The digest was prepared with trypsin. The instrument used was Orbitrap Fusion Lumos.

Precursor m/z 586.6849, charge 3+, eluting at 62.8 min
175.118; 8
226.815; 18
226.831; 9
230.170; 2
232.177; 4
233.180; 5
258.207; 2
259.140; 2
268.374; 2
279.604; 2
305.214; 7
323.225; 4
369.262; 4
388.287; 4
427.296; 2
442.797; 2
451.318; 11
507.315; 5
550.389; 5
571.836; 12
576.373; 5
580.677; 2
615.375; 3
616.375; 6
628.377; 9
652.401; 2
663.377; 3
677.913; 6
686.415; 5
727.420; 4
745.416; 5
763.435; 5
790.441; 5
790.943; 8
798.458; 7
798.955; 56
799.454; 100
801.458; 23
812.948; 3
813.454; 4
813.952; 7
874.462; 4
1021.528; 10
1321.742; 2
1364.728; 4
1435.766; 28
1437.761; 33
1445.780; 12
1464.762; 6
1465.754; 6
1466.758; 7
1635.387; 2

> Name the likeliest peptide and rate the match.
(tmtpro)-K(tmtpro)FEELVQTR
Assignment confidence: very high, 99%

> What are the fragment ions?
[(175.118, "y1"), (259.140, "y2-NH3"), (305.214, "whole tag"), (369.262, "b1²⁺"), (442.797, "b2²⁺"), (507.315, "b3²⁺"), (571.836, "b4²⁺"), (580.677, "prec-H2O³⁺"), (616.375, "y5"), (628.377, "b5²⁺"), (677.913, "b6²⁺"), (745.416, "y6"), (874.462, "y7"), (1021.528, "y8")]

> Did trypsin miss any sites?
1 altogether: after K1.

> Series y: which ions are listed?
y1, y5, y6, y7 and y8.

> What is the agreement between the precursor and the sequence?
The theoretical value, m/z 586.6850, yields a relative error of -0.2 ppm.